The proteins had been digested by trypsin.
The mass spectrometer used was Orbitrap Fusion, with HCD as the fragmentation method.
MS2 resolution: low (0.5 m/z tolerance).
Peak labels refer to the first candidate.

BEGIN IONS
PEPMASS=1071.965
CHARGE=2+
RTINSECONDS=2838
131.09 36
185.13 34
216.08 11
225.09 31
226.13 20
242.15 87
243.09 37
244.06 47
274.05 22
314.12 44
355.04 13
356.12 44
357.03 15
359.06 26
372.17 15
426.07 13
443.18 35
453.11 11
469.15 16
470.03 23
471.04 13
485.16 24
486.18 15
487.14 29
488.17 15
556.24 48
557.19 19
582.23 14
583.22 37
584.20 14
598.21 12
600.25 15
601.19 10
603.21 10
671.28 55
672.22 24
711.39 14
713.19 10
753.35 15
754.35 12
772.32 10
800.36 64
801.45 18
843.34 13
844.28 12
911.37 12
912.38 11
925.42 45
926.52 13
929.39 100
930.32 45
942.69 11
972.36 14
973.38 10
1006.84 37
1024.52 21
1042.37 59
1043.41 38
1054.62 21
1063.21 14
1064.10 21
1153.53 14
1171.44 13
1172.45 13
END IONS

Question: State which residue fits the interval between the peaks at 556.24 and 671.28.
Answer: Between the peaks lies a gap of 115.04, matching aspartate (D), for which the residue mass is 115.03.

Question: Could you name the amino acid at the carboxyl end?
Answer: It is arginine (R).

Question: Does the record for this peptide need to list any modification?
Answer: Yes. Reportable: a heavy SILAC label on R17.

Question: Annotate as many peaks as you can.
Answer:
185.13	y1
225.09	b2-NH3
242.15	b2
314.12	y2
356.12	b3
357.03	b3 13C
443.18	y3
485.16	b4
556.24	y4
557.19	y4 13C
582.23	b5-H2O
583.22	b5-NH3
584.20	b5-NH3 13C
600.25	b5
671.28	y5
672.22	y5 13C
772.32	y12^2+
800.36	y6
801.45	y6 13C
843.34	b7
911.37	y7-H2O
929.39	y7
930.32	y7 13C
972.36	b8
973.38	b8 13C
1042.37	y8
1043.41	y8 13C
1063.21	p-H2O^2+
1153.53	y9-H2O
1171.44	y9

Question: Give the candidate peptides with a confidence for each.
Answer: IQNEDQDEELEEDLEER(+10) (firm)

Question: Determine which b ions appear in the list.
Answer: b2, b3, b4, b5, b7 and b8.